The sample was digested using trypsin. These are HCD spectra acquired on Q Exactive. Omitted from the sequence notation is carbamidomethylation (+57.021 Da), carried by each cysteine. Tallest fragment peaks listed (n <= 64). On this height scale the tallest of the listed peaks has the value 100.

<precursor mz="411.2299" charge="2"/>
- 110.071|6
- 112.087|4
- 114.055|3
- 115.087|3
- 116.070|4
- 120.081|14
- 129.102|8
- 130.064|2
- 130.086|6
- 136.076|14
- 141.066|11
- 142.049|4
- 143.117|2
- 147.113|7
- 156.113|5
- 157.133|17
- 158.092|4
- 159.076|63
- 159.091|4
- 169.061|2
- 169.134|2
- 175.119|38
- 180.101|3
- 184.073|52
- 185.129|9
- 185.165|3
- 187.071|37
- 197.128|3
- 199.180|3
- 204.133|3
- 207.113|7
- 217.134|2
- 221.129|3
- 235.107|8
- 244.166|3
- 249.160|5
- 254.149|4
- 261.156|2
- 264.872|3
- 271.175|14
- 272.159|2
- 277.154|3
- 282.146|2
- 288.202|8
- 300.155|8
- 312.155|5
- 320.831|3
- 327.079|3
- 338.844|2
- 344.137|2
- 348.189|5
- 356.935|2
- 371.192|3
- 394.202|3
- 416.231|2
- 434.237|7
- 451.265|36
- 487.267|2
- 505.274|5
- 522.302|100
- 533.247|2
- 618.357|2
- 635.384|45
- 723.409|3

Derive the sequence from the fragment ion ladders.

For precursor m/z 411.2299 and charge 2+: neutral mass 820.445 Da.

y fragments, read from the C-terminus, starting with one water and one proton (19.018):
y1 175.119: +156.101 = R
y2 288.202: +113.083 = L/I
y3 451.265: +163.063 = Y
y4 522.302: +71.037 = A
y5 635.384: +113.082 = L/I
Beyond the last y ion, up to the whole peptide (MH+): 186.07 = a mass that would fit W, or A + D, or E + G

b-ion ladder, read starting at the N-terminus, from a single proton (1.007):
b 187.071: +186.064 = a mass that would fit W, or A + D, or E + G
b 300.155: +113.084 = L/I
b 371.192: +71.037 = A
Remaining mass between the last b ion and MH+ - H2O: 432.25 = residues not identified by this step

From these steps alone: <gap 186.064>LAYLR. I and L are not distinguished.

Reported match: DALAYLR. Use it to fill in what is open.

186.064 = DA (calculated 186.064)
Calculated mass 820.444 Da; observed 820.445 Da.

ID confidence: 95%
Fragment ions: 112.087: immonium R-17, 136.076: immonium Y, 157.133: internal-AL-28, 158.092: y1-17, 159.076: a2, 169.061: b2-18, 175.119: y1, 185.129: internal-AL, 187.071: b2, 207.113: internal-AY-28, 235.107: internal-AY, 249.160: internal-YL-28, 271.175: y2-17, 272.159: a3, 277.154: internal-YL, 282.146: b3-18, 288.202: y2, 300.155: b3, 348.189: internal-LAY, 371.192: b4, 434.237: y3-17, 451.265: y3, 505.274: y4-17, 522.302: y4, 618.357: y5-17, 635.384: y5